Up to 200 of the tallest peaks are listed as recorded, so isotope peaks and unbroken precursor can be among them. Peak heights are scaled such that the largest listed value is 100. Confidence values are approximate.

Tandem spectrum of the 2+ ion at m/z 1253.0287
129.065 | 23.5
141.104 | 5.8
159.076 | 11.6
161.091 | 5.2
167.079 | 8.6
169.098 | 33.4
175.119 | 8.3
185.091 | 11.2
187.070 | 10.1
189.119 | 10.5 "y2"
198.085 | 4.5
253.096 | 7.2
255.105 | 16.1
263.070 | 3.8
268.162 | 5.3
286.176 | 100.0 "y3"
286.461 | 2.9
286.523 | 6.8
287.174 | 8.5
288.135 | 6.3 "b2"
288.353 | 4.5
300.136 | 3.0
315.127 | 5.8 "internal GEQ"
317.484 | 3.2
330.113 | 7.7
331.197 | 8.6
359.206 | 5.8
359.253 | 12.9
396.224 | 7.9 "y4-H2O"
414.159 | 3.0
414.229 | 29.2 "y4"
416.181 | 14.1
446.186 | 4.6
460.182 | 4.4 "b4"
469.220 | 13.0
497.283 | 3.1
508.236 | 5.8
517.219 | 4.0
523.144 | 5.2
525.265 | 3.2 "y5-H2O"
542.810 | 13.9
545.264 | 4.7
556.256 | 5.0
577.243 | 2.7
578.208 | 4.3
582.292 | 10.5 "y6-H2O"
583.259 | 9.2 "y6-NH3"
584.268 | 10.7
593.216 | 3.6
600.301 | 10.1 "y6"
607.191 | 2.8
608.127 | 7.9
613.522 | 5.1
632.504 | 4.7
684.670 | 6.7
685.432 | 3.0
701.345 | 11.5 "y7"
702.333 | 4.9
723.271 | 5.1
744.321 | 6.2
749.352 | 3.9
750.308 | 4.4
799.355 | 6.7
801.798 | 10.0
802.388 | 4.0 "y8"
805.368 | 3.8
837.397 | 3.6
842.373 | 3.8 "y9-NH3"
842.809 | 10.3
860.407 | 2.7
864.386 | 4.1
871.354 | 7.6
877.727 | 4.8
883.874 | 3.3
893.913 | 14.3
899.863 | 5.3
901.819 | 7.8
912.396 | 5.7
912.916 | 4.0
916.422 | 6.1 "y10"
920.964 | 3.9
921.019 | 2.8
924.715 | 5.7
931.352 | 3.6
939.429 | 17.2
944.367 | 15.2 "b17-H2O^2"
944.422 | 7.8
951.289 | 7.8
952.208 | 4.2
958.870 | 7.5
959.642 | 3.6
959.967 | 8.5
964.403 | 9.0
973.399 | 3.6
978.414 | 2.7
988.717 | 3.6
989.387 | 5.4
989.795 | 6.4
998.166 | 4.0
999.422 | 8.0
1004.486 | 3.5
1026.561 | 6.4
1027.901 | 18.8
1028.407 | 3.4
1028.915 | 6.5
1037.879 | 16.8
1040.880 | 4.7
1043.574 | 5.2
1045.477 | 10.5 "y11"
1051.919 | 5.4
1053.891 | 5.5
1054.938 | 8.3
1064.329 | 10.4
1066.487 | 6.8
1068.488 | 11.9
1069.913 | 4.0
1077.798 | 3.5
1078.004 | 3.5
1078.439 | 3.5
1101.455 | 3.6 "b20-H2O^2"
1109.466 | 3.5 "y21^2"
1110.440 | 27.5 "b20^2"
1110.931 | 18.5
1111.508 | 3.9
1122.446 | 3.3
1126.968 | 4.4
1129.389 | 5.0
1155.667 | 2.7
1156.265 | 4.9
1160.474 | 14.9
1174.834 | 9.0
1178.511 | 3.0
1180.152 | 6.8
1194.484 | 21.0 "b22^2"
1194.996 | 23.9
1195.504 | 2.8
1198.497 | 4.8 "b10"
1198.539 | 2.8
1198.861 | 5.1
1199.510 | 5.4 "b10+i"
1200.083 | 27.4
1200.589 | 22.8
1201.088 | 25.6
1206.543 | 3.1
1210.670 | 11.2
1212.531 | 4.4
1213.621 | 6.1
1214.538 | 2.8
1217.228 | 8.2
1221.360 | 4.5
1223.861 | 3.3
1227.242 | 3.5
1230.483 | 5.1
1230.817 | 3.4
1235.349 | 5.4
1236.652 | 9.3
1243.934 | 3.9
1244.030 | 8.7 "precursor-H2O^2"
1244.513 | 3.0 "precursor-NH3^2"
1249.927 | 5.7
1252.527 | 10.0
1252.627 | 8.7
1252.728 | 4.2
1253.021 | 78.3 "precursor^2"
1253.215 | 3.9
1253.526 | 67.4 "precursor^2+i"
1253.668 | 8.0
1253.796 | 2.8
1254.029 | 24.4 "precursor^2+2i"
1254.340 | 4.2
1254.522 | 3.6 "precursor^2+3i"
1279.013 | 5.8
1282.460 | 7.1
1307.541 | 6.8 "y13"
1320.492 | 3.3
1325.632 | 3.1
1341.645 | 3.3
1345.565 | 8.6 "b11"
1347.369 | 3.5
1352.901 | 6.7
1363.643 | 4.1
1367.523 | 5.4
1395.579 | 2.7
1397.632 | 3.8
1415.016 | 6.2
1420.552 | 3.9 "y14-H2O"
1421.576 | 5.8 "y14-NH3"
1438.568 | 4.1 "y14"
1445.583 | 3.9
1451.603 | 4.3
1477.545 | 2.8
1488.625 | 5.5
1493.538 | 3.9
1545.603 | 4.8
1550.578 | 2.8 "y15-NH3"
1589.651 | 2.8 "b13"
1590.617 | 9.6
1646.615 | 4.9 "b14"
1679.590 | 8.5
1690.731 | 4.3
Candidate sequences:
1. TWGDLHDIEMM[+15.9949]DEGGTTGEQPAV	medium, 65%
2. TWGDLHDIEM[+15.9949]MDEGGTTGEQPAV	very low, 25%
Positional isomers that this scan does not fully resolve.
Precursor neutral mass: 2504.043 Da

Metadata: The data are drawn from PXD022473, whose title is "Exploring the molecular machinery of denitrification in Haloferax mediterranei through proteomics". The sample derives from Haloferax mediterranei ATCC 33500. The sample: strain: R-4 (ATCC 33500); material: membrane fraction (detergent micelles); genotype: wild type; treatment: anaerobic with 50 mM nitrate (denitrifying); time: 6 days anaerobic incubation; medium: 20% salt water with 0.5% yeast extract; extract: Triton X-100 solubilised membrane proteins; method: reversed-phase peptide LC, positive ESI QTOF, Auto MS/MS. Proteolysis was carried out with trypsin. Precursor fragmentation: CID.